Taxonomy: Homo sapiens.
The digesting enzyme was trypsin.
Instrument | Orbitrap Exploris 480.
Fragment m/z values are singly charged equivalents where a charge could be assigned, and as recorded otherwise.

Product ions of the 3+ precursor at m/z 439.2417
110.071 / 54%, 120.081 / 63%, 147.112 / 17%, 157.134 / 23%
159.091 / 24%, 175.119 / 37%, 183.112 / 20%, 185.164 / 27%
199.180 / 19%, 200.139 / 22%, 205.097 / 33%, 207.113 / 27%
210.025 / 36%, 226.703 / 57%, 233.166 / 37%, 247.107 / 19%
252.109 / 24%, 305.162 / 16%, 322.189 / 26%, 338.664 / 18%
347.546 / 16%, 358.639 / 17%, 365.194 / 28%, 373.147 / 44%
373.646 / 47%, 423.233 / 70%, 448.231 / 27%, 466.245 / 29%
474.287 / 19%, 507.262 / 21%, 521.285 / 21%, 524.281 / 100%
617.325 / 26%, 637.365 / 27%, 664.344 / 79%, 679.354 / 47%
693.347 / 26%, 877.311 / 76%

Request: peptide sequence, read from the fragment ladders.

A neutral mass of 1314.703 Da follows from the precursor at m/z 439.2417 with charge 3+.

With water plus a proton (19.018) as the starting point, the y ladder from the C-terminus reads:
y1 175.119: +156.101 = R
y2 322.189: +147.070 = F
y3 423.233: +101.044 = T
y4 524.281: +101.048 = T
y5 637.365: +113.084 = L/I
Last y ion to whole peptide (MH+): 678.35 = a gap of unknown composition

b-ion series, N-terminus onward, starting at 1.007 (a proton):
b2 252.109: +251.102 = tentatively H + N, order unknown
b3 365.194: +113.085 = L/I
b4 466.245: +101.051 = T
b6 679.354: +213.109 = tentatively G + R, or N + V, order unknown

Putting the steps together: <251.102>LT<213.109>LTTFR. This is not a full sequence. Mass does not tell L from I, so L stands for either.

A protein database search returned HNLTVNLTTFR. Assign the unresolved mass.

- HN: calculated 251.102, observed 251.102
- VN: calculated 213.111, observed 213.109
Peptide mass: 1314.704 Da (calculated).

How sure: confident
Fragment matches:
immonium H: 110.07
immonium F: 120.08
y_1: 175.12
b_2: 252.11
y_2-NH3: 305.16
y_2: 322.19
b_3: 365.19
y_3: 423.23
b_4-H2O: 448.23
b_4: 466.25
y_4-NH3: 507.26
y_4: 524.28
y_5: 637.37
b_6: 679.35